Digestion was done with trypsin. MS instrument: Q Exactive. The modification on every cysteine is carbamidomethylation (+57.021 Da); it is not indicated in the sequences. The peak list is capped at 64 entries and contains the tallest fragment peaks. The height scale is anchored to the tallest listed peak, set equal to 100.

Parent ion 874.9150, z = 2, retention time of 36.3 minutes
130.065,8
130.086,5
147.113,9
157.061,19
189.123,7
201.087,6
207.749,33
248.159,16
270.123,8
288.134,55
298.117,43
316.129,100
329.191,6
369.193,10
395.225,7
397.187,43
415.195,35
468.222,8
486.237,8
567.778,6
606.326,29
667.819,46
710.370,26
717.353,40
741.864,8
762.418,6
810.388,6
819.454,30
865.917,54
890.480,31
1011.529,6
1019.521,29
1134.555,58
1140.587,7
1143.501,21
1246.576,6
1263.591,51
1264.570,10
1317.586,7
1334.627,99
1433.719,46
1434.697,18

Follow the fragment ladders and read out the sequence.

With m/z 874.9150 and charge 2+, the precursor has a neutral mass of 1747.815 Da.

y series read C-terminus first; origin at water plus a proton (19.018):
y1 147.113: +128.095 = K
y2 248.159: +101.046 = T
y3 395.225: +147.066 = F
y5 606.326: +211.101 = maybe N + P; order not shown
y6 762.418: +156.092 = R
y7 819.454: +57.036 = G
y8 890.480: +71.026 = A
y9 1019.521: +129.041 = E
y10 1134.555: +115.034 = D
y11 1263.591: +129.036 = E
y12 1334.627: +71.036 = A
Step from the last y ion to MH+: 414.20 = a gap that this step does not resolve

b series | from N-terminus | start H+ (1.007):
b2 316.129: +315.122 = maybe E + W; order not shown
b3 415.195: +99.066 = V
b4 486.237: +71.042 = A
b 1143.501: +657.264 = a gap that this step does not resolve

These steps get as far as <315.122>VAEDEAGR<211.101>FTK, leaving the gaps open.

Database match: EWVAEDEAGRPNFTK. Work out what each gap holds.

Gap 315.122 -> EW (315.122)
Gap 211.101 -> PN (211.096)
Peptide mass: 1747.817 Da (calculated).

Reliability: confident, 99%
Peak labels: y1-NH3+ at 130.09 | y1+ at 147.11 | internal-AE at 201.09 | y2+ at 248.16 | a2+ at 288.13 | b2-H2O+ at 298.12 | b2+ at 316.13 | y3+ at 395.23 | b3-H2O+ at 397.19 | b3+ at 415.20 | b4-H2O+ at 468.22 | b4+ at 486.24 | y10++ at 567.78 | y5+ at 606.33 | y12++ at 667.82 | y13++ at 717.35 | y6+ at 762.42 | y14++ at 810.39 | y7+ at 819.45 | prec-H2O++ at 865.92 | y8+ at 890.48 | y9+ at 1019.52 | y10+ at 1134.56 | b10+ at 1143.50 | y11-NH3+ at 1246.58 | y11+ at 1263.59 | y12-NH3+ at 1317.59 | y12+ at 1334.63 | y13+ at 1433.72